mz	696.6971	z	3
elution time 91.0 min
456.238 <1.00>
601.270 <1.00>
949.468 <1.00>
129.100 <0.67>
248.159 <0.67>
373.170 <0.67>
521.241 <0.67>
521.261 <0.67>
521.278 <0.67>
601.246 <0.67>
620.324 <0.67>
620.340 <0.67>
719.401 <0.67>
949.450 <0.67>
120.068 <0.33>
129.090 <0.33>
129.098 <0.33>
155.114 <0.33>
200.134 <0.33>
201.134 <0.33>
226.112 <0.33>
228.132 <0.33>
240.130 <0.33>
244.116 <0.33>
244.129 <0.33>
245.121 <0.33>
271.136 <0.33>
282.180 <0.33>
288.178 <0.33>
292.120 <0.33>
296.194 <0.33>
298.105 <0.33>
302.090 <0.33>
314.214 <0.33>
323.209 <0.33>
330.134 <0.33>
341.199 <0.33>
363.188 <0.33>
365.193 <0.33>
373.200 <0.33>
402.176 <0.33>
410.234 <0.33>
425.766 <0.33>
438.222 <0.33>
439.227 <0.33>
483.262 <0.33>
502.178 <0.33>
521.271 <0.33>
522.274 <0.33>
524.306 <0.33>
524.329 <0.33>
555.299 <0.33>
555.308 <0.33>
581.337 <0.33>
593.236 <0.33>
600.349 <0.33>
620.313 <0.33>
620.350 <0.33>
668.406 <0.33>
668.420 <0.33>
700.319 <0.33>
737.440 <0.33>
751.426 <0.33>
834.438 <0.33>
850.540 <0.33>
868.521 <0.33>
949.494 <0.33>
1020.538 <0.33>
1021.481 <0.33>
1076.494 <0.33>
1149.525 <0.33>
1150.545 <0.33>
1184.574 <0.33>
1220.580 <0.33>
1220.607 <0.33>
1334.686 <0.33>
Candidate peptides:
#1 NLLDVITVAEADDVVGTDKT (99%)
Modifications: none
Molecular formula: C89H150N22O35
Precursor error: +2.9 ppm
Bond coverage: 12 of 19
Peptide ends: one end was not made by the enzyme
Order not fixed by the main ion series: N1-L2, L3-D4, T7-V8, E10-A11, G16-T17, K19-T20
Peak assignments: 456.238 (b4), 248.159 (y2), 373.170 (VGTD internal), 521.261 (y5), 620.324 (y6), 719.401 (y7), 949.450 (y9), 228.132 (b2), 323.209 (b3-H2O), 363.188 (y3), 439.227 (b4-NH3), 555.308 (b5), 668.406 (b6), 751.426 (b7-H2O), 868.521 (b8), 1149.525 (y11), 1220.580 (y12)

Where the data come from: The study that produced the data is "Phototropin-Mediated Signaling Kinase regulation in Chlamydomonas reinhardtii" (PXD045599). Species sampled: Chlamydomonas reinhardtii. Enzyme used for proteolysis: trypsin. The mass spectrometer was TripleTOF 5600.